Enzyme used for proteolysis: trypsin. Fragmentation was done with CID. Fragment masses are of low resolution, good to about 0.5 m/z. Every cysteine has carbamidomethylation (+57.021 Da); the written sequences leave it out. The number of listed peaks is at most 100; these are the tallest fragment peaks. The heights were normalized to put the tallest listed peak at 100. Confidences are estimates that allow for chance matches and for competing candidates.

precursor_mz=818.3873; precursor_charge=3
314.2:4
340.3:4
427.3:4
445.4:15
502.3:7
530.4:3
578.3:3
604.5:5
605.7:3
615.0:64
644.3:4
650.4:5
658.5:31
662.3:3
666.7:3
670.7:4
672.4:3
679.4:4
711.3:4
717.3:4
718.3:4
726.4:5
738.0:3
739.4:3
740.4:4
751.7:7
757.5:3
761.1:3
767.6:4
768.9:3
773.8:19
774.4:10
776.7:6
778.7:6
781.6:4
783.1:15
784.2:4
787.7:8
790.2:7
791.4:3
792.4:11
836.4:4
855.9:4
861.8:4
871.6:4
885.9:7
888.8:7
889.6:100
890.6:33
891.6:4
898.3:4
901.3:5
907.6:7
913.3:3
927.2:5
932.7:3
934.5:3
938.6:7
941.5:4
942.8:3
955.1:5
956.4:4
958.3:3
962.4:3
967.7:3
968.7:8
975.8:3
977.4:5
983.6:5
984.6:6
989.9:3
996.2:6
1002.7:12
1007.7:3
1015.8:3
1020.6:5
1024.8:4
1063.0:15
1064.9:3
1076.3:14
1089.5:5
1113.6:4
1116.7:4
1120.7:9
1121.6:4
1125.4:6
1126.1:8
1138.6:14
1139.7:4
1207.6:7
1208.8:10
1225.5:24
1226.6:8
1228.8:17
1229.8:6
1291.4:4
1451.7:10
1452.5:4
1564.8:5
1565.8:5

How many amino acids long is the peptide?
Its length is 23 residues.

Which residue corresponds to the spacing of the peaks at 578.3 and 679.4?
The match is threonine (T): gap 101.1, residue mass 101.0.

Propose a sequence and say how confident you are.
NSGATFTEGSWSPELPFDNIVGK
ID confidence: high, 99%
Competing matches: nothing close

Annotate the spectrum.
445.4 = y8++, 530.4 = y5, 578.3 = b6, 615.0 = y11++, 658.5 = y12++, 679.4 = b7, 726.4 = b14++, 773.8 = b15-H2O++, 783.1 = b15++, 792.4 = y7, 889.6 = y8, 890.6 = y8 isotope, 934.5 = b10-H2O, 938.6 = y17++, 984.6 = y9-H2O, 1002.7 = y9, 1063.0 = y19++, 1076.3 = b20++, 1138.6 = b11, 1139.7 = b11 isotope, 1207.6 = b12-H2O, 1225.5 = b12, 1226.6 = b12 isotope, 1228.8 = y11, 1229.8 = y11 isotope, 1451.7 = b14, 1452.5 = b14 isotope, 1564.8 = b15, 1565.8 = b15 isotope

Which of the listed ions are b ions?
b6, b7, b11, b12, b14, b15 and b20.

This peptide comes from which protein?
Adenylate cyclase type 8 (Adcy8, P97490, Mus musculus), residues 611 to 633 (shared; other genes: 1).

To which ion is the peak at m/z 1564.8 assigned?
For m/z 1564.8, the assignment is b15: the first 15 residues (NSGATFTEGSWSPEL), charge 1+.